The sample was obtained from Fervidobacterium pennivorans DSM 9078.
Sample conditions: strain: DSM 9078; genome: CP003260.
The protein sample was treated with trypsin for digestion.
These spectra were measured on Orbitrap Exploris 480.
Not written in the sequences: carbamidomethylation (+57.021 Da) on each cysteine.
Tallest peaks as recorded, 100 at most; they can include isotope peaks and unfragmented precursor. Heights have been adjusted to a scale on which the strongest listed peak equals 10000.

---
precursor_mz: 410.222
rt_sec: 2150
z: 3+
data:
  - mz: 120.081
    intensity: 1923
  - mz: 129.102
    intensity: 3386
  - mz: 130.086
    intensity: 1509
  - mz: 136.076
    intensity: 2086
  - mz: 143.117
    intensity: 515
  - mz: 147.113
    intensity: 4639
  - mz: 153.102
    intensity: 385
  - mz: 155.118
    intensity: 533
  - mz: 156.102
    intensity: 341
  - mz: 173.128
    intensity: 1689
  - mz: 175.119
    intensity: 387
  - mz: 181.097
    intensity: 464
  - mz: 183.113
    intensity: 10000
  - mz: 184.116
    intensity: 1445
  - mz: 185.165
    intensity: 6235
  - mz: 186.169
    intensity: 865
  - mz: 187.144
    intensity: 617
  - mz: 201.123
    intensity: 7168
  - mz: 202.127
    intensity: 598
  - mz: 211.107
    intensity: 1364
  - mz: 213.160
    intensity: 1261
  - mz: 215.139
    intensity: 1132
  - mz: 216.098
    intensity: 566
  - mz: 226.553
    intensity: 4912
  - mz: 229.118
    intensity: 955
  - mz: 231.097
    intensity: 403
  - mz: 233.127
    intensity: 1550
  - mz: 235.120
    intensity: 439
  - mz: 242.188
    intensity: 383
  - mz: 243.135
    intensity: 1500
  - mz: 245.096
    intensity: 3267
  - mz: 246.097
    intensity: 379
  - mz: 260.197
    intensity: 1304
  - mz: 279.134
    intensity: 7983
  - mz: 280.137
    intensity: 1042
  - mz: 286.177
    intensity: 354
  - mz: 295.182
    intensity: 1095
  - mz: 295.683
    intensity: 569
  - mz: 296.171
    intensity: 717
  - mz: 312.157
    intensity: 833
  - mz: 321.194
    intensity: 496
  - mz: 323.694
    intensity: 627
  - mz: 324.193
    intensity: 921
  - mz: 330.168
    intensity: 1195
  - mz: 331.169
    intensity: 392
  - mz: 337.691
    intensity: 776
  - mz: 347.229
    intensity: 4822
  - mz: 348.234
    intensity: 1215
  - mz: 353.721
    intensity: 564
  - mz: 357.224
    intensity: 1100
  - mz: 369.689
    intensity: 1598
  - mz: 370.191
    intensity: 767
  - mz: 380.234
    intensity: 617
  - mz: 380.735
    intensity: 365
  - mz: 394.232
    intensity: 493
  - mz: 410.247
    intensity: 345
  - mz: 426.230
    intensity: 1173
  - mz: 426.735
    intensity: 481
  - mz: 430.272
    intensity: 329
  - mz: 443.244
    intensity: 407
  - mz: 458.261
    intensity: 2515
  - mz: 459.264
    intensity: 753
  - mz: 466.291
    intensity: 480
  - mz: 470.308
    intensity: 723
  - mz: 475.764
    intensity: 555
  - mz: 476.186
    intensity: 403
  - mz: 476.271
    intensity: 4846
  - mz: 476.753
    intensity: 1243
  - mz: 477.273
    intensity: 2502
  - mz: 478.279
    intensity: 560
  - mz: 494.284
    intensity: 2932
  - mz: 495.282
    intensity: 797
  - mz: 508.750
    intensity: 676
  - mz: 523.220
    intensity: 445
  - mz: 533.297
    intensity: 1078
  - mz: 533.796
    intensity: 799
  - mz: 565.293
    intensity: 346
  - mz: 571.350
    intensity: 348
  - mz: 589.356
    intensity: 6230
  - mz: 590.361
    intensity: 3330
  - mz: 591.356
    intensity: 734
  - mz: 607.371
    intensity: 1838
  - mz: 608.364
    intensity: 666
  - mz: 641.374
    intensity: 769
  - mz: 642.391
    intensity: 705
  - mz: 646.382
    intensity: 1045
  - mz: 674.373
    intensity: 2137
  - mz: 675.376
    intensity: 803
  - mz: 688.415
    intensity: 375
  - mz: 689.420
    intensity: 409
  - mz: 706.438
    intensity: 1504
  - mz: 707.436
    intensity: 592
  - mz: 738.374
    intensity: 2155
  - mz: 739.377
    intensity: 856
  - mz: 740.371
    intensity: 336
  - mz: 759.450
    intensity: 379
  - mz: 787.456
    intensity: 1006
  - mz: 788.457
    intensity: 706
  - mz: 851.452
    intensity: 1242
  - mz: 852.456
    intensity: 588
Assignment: VISIRHPM[+15.9949]PY
Match confidence: high, 85%
Elemental formula: C56H89N15O14S
Calculated mass: 1227.6434 Da
Explained intensity: 19%
Backbone bonds with an ion: 4 of 9
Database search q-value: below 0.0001
Protein's organism: Fervidobacterium pennivorans
Observed mass: 1227.644 Da
Residues the ladder does not order: S3-H6, P7-M8, P9-Y10
Peak identities:
136.076	imm(Y)
185.165	a2
186.169	a2 isotope
213.160	b2
279.134	y2
280.137	y2 isotope
353.721	b6++
475.764	b8++
476.753	y8-CH4SO++
508.750	y8++
523.220	y4
533.297	y9-CH4SO++
533.796	y9-CH4SO++ isotope
565.293	y9++
688.415	b6-H2O
706.438	b6
707.436	b6 isotope